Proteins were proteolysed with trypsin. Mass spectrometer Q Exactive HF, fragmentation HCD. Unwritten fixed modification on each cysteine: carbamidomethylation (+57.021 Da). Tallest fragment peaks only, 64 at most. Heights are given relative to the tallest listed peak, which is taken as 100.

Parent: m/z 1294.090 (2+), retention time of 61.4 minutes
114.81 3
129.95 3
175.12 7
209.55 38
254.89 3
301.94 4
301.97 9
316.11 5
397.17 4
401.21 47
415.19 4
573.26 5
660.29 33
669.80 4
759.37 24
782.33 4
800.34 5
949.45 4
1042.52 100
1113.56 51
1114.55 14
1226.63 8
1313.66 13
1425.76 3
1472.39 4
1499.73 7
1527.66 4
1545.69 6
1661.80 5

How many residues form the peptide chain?
25 residues long.

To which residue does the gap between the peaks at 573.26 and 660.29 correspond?
Gap: 87.03 | Match: serine (S) | Residue mass: 87.03

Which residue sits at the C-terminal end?
Arginine, symbol R.

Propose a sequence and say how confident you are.
* EGEVQQESSNGESLAPSVVSGDPER (confidence 99%)

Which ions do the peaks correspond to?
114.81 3 n/a
129.95 3 n/a
175.12 7 y1
209.55 38 n/a
254.89 3 n/a
301.94 4 n/a
301.97 9 n/a
316.11 5 b3
397.17 4 b4-H2O
401.21 47 y3
415.19 4 b4
573.26 5 y5
660.29 33 y6
669.80 4 n/a
759.37 24 y7
782.33 4 b7-H2O
800.34 5 b7
949.45 4 n/a
1042.52 100 y10
1113.56 51 y11
1114.55 14 n/a
1226.63 8 y12
1313.66 13 y13
1425.76 3 n/a
1472.39 4 n/a
1499.73 7 y15
1527.66 4 b15-H2O
1545.69 6 b15
1661.80 5 n/a

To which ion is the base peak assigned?
Ion y10 is the peak at m/z 1042.52: the last 10 residues (PSVVSGDPER), charge 1+.

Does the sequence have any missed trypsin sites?
None present.